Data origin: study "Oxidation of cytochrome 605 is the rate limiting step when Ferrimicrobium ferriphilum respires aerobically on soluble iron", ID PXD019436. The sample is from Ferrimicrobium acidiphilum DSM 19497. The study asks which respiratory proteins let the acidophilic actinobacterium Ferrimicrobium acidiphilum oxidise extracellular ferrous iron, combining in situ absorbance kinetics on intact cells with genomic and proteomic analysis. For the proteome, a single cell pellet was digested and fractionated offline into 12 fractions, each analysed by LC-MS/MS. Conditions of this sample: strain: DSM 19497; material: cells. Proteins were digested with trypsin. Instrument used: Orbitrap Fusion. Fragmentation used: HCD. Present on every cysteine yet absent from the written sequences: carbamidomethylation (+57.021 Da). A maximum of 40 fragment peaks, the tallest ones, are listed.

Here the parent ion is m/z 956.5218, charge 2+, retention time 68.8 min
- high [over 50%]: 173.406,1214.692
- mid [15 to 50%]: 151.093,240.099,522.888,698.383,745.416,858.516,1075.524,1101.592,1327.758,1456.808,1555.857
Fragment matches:
* 240.10 = b2-18
* 698.38 = b6
* 745.42 = y7
* 858.52 = y8
* 1101.59 = y10
* 1214.69 = y11
* 1327.76 = y12
* 1456.81 = y13
* 1555.86 = y14
Hits:
- EQVVELLNELSVALEAR, probable
Modifications: none
Intensity explained: 66%
Backbone bonds with an ion: 7 of 16
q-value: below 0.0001
Protein: Nucleotidyl transferase AbiEii toxin, Type IV TA system (FEAC_07680, A0A0D8FWN1)
Location: 10-26
Neutral mass: 1911.029 Da
Order not shown by the fragments: E1-V3, N8-E9, S11-R17